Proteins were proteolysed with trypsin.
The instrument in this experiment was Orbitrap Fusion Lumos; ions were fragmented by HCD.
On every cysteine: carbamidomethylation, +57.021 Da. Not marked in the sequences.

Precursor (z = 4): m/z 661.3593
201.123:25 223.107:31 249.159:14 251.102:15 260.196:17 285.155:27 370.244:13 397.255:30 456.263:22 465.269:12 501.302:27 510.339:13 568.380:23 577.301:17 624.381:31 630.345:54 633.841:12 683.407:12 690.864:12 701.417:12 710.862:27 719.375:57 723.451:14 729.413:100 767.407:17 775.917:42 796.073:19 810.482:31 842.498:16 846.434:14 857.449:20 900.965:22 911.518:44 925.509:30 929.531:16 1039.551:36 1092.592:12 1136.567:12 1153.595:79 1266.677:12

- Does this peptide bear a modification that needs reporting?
  No, none.

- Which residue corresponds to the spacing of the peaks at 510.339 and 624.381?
  The observed gap, 114.042, agrees with the residue mass of asparagine (N), 114.043.

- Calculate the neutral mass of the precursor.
  2641.408 Da, the result of (m/z minus 1.00728) times 4.

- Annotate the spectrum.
  201.123 a2, 223.107 internal SY-CO, 251.102 internal SY, 260.196 y2, 285.155 internal LGN, 397.255 y3, 456.263 b9-H2O^2, 465.269 b9^2, 510.339 y4, 577.301 y10^2, 624.381 y5, 630.345 b6, 633.841 y11^2, 690.864 y12^2, 701.417 a7, 710.862 y13-NH3^2, 719.375 y13^2, 723.451 y6, 729.413 b7, 767.407 y14-NH3^2, 775.917 y14^2, 810.482 y7, 842.498 b8, 857.449 y15^2, 900.965 y16^2, 911.518 b9-H2O, 925.509 y8, 929.531 b9, 1039.551 y9, 1092.592 b10, 1136.567 y10-NH3, 1153.595 y10, 1266.677 y11

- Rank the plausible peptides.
  DLKSSVVISYLGNINNDSVNLHIK (near certain, 99%)

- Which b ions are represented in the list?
  b6, b7, b8, b9 and b10.

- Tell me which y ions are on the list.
  y2, y3, y4, y5, y6, y7, y8, y9, y10, y11, y12, y13, y14, y15 and y16.

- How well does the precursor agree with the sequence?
  The error is +0.2 ppm relative to the theoretical m/z of 661.3592.